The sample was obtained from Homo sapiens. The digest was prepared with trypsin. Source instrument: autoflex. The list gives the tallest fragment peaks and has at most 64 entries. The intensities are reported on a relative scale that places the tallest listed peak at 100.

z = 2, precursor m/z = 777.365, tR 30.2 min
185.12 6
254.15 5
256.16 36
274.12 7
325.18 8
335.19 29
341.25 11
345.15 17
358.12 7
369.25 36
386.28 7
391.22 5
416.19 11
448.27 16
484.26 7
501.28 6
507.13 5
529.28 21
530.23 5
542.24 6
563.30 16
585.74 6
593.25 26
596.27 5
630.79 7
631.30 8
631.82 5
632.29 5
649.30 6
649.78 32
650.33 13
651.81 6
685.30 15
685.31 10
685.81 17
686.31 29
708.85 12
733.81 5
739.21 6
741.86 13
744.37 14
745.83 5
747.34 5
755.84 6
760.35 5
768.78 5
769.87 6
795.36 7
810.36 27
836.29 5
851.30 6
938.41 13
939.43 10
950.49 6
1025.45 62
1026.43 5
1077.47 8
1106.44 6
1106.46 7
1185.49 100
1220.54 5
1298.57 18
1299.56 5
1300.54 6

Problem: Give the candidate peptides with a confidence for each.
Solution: ALAIC[Carbamidomethyl]SQC[Carbamidomethyl]SDISTK [99%]

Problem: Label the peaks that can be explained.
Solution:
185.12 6 ?
254.15 5 ?
256.16 36 b3
274.12 7 ?
325.18 8 ?
335.19 29 y3
341.25 11 a4
345.15 17 int AIC[Carbamidomethyl]
358.12 7 ?
369.25 36 b4
386.28 7 ?
391.22 5 ?
416.19 11 ?
448.27 16 y4
484.26 7 ?
501.28 6 ?
507.13 5 ?
529.28 21 b5
530.23 5 ?
542.24 6 ?
563.30 16 y5
585.74 6 ?
593.25 26 y10^2
596.27 5 ?
630.79 7 ?
631.30 8 ?
631.82 5 ?
632.29 5 ?
649.30 6 ?
649.78 32 y11^2
650.33 13 y6
651.81 6 ?
685.30 15 ?
685.31 10 y12^2
685.81 17 y12^2 iso1
686.31 29 ?
708.85 12 ?
733.81 5 ?
739.21 6 ?
741.86 13 y13^2
744.37 14 b7
745.83 5 ?
747.34 5 ?
755.84 6 ?
760.35 5 ?
768.78 5 ?
769.87 6 ?
795.36 7 ?
810.36 27 y7
836.29 5 ?
851.30 6 ?
938.41 13 y8
939.43 10 ?
950.49 6 ?
1025.45 62 y9
1026.43 5 ?
1077.47 8 ?
1106.44 6 ?
1106.46 7 b10
1185.49 100 y10
1220.54 5 ?
1298.57 18 y11
1299.56 5 ?
1300.54 6 ?

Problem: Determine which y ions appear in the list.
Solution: y3, y4, y5, y6, y7, y8, y9, y10, y11, y12 and y13.

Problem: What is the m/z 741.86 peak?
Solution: m/z 741.86: y13^2, the last 13 residues (LAICSQCSDISTK), charge 2+.